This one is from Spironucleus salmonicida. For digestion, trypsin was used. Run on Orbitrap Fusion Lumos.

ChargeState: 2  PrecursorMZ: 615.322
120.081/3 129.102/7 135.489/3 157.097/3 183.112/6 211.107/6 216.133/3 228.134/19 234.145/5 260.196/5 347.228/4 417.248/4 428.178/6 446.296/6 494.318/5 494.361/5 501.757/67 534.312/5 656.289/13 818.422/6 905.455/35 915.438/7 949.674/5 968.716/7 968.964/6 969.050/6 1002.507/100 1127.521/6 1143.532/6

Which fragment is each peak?
y1-H2O+ = 129.102; b2-NH3+ = 211.107; y2-H2O+ = 216.133; b2+ = 228.134; y2+ = 234.145; y3+ = 347.228; internal PSQD = 428.178; y4+ = 446.296; y9++ = 501.757; internal PSQDEV = 656.289; y7+ = 818.422; y8+ = 905.455; y9+ = 1002.507

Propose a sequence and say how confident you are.
- INPSQDEVLSK, 99%

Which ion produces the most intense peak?
m/z 1002.507 is y9+: the last 9 residues (PSQDEVLSK), charge 1+.

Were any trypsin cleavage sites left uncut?
No.

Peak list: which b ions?
b2.

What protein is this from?
Uncharacterized protein (SS50377_24725, A0A9P8RX44), residues 104 to 114; the same sequence is also encoded elsewhere (other genes: 1).